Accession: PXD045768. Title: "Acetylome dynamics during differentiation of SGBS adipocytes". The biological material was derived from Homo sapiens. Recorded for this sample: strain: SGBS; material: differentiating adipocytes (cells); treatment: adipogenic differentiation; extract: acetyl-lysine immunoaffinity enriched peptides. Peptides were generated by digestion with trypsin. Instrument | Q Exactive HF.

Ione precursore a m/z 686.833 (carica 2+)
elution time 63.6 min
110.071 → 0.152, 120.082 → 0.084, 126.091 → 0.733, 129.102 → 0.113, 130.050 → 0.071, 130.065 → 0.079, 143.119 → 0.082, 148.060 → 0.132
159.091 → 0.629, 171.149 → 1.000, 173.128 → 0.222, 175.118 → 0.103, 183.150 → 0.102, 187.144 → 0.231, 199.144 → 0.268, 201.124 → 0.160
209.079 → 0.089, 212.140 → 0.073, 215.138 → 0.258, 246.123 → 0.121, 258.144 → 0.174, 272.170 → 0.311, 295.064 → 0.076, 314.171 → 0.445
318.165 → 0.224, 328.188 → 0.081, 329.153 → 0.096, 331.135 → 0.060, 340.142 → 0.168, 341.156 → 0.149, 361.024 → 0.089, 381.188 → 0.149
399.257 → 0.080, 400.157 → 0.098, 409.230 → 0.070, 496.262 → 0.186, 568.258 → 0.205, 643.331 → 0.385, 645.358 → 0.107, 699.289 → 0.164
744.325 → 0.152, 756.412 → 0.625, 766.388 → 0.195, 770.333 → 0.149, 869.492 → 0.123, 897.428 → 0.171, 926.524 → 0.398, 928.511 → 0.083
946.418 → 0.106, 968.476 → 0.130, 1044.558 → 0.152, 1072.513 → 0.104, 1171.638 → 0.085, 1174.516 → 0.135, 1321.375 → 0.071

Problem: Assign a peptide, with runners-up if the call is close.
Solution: VVDLMAHMASK[Acetyl]E (confidence 99%)

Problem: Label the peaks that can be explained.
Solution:
110.071 imm(H)
126.091 imm(K(ac)-NH3)
130.050 y1-H2O+
143.119 imm(K(ac))
148.060 y1+
171.149 a2+
199.144 b2+
314.171 b3+
318.165 y2+
328.188 VDL internal
340.142 MAH internal
744.325 y6+
766.388 b7+
897.428 b8+
946.418 y8+
968.476 b9+
1174.516 y10+